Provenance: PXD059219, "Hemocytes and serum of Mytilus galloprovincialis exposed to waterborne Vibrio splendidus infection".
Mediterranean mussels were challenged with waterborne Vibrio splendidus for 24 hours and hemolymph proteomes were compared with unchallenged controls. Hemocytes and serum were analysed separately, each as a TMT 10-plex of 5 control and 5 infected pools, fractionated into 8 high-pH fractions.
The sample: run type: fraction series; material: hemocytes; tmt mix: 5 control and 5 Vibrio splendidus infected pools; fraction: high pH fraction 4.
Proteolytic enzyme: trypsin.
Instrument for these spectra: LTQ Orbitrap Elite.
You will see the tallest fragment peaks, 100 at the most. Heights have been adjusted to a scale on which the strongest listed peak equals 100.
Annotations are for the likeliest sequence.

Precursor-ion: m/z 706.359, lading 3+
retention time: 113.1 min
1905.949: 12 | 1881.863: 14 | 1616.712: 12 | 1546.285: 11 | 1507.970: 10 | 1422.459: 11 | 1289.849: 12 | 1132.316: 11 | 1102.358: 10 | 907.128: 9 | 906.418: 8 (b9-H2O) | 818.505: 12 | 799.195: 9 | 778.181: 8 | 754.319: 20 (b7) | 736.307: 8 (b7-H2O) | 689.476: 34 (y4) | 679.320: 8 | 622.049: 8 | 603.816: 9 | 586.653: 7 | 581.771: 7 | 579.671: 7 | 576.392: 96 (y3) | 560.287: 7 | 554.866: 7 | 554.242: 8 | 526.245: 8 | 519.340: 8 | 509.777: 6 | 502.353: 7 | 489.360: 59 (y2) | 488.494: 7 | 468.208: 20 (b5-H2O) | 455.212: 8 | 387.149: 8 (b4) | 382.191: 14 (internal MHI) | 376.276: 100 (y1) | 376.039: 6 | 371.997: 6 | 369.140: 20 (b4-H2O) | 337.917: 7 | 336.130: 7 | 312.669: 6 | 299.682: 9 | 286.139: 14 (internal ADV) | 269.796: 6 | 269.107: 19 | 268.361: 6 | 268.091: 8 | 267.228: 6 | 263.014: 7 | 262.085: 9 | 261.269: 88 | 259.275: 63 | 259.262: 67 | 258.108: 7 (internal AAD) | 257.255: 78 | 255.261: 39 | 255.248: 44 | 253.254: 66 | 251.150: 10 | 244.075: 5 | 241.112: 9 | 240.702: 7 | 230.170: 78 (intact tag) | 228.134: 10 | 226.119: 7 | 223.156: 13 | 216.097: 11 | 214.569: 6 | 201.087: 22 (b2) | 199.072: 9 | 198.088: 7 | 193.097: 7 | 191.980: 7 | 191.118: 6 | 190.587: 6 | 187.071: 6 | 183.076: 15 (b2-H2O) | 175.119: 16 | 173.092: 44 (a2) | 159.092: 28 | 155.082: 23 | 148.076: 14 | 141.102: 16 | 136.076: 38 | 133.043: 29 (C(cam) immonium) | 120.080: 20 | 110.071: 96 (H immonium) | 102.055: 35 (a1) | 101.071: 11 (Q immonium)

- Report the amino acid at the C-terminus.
  Residue: lysine (K).

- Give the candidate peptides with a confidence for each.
  EAADVMHIGSQC[Carbamidomethyl]ELSLK[TMT6plex] (99%)

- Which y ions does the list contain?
  y1, y2, y3 and y4.